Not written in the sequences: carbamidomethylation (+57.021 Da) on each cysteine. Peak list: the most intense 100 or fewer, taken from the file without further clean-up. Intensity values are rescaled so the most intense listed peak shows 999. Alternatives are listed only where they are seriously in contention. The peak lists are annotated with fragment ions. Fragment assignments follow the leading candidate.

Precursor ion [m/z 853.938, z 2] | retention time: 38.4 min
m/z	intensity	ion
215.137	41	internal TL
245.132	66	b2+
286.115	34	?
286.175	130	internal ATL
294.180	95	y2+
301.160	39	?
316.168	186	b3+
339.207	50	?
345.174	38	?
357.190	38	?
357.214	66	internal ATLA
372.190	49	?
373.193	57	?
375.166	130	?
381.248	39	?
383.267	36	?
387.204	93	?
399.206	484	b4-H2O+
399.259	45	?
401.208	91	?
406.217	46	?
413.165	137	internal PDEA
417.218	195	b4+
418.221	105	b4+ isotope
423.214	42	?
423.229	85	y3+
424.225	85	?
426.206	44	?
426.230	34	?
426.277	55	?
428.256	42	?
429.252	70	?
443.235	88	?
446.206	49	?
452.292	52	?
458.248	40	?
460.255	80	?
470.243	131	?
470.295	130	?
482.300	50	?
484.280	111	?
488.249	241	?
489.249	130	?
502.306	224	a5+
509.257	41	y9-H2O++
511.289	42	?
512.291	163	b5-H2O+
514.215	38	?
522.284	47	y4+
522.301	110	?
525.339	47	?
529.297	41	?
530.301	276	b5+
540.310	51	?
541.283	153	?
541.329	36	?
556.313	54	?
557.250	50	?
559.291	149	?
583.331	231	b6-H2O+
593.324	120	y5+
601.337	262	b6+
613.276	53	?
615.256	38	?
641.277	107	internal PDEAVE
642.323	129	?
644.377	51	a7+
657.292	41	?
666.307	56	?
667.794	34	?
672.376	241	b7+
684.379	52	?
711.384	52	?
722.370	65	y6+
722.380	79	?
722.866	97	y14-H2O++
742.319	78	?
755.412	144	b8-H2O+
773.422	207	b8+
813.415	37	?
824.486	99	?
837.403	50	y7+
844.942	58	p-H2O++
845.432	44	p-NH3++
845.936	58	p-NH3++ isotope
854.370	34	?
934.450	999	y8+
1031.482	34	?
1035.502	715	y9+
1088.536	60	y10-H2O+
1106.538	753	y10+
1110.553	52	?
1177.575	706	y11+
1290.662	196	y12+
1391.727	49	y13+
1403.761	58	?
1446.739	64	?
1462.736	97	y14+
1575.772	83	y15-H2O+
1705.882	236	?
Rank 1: IMATLAATPDEAVEFK
Conf.: confident
Modified residues: none
Calculated monoisotopic mass: 1705.8597 Da
Intensity explained: 64%
Source protein: MarR/EmrR family transcriptional regulator (CCNA_00924, A0A0H3C5Y3)
Location: 13-28

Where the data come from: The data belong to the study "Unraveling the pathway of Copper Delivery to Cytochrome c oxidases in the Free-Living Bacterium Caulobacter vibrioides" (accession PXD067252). Taxonomy: Caulobacter vibrioides NA1000. Protease: trypsin. The instrument in this experiment was timsTOF Pro.